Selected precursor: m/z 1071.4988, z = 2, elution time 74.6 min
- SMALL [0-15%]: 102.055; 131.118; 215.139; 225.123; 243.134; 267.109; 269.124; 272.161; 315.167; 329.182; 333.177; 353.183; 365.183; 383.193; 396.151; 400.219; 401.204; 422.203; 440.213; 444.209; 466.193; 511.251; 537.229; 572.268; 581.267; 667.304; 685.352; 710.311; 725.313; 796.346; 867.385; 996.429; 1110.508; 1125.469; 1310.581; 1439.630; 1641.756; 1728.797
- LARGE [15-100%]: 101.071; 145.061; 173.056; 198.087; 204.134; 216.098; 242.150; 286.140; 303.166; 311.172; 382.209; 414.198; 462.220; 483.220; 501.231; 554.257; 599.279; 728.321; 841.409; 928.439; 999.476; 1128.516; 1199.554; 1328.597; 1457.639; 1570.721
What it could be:
  [+43.0058]-ELQSALEEAEASLEHEEGK (prob. 99%)
Modified residues: carbamylation on the N-terminus
Mass error: +3.3 ppm
Backbone bonds with an ion: 17 of 18
Neutral mass: 2140.983 Da
Labelled peaks:
101.071 → imm Q
102.055 → imm E
145.061 → a1+
173.056 → b1+
198.087 → int QS-H2O
204.134 → y2+
215.139 → int LE-CO
216.098 → int QS
225.123 → int LE-H2O
242.150 → int LQ
243.134 → int LE
267.109 → int EH
272.161 → int SAL
286.140 → b2+
311.172 → int LQS-H2O
315.167 → y3-H2O+
329.182 → int LQS
333.177 → y3+
396.151 → int EHE
400.219 → int LQSA
401.204 → int SALE
414.198 → b3+
444.209 → y4-H2O+
462.220 → y4+
483.220 → b4-H2O+
501.231 → b4+
554.257 → b5-H2O+
572.268 → b5+
581.267 → y5-H2O+
599.279 → y5+
685.352 → b6+
710.311 → y6-H2O+
728.321 → y6+
841.409 → y7+
928.439 → y8+
999.476 → y9+
1110.508 → y10-H2O+
1128.516 → y10+
1199.554 → y11+
1310.581 → y12-H2O+
1328.597 → y12+
1439.630 → y13-H2O+
1457.639 → y13+
1570.721 → y14+
1641.756 → y15+
1728.797 → y16+

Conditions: Sample from Homo sapiens. Fragmentation type: HCD.